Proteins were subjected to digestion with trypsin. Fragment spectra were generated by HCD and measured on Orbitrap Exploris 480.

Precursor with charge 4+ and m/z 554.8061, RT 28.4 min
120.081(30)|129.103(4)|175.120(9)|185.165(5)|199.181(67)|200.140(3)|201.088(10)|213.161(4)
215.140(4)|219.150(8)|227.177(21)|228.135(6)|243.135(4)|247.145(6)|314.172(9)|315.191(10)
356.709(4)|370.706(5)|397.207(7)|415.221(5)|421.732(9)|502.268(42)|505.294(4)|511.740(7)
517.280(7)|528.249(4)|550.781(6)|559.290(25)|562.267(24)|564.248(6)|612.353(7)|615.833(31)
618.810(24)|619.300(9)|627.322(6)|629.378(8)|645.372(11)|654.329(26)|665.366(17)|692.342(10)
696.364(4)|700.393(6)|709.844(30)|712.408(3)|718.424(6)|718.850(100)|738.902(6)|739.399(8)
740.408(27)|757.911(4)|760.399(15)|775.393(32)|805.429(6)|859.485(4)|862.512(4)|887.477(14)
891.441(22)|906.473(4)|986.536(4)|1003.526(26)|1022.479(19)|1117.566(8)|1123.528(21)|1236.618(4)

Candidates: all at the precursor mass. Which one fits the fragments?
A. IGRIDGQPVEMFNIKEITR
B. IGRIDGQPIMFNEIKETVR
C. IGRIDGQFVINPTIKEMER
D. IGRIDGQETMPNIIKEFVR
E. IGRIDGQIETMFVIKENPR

It's C: IGRIDGQFVINPTIKEMER.

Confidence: very high
Matched peaks: {"120.081": "immonium F", "175.120": "y1", "370.706": "b7 2+", "502.268": "y8 2+", "550.781": "y9-NH3 2+", "559.290": "y9 2+", "564.248": "y4", "612.353": "b6", "615.833": "y10 2+", "665.366": "y11 2+", "692.342": "y5", "712.408": "a7", "738.902": "y12 2+", "739.399": "prec 3+", "740.408": "b7", "805.429": "y6", "859.485": "a8", "887.477": "b8", "906.473": "y7", "986.536": "b9", "1003.526": "y8", "1117.566": "y9"}